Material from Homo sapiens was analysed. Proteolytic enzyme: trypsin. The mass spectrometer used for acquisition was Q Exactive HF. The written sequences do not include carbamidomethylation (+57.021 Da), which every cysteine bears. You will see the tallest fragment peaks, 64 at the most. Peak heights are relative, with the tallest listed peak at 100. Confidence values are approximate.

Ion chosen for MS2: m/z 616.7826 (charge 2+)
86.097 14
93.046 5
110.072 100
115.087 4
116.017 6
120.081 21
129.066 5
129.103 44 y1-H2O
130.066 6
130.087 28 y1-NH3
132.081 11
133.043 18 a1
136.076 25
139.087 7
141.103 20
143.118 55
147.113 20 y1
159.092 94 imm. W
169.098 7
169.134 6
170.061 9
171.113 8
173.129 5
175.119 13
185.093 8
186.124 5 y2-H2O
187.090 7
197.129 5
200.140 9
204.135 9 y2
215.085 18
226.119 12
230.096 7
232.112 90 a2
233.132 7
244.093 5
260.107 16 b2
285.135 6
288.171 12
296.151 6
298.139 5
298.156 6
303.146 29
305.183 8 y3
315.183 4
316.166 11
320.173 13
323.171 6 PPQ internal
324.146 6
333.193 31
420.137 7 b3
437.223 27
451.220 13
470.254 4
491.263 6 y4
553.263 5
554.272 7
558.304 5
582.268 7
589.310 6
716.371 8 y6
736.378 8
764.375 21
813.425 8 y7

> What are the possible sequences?
CVCPPQWTGK - 99%

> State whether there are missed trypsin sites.
The peptide contains none.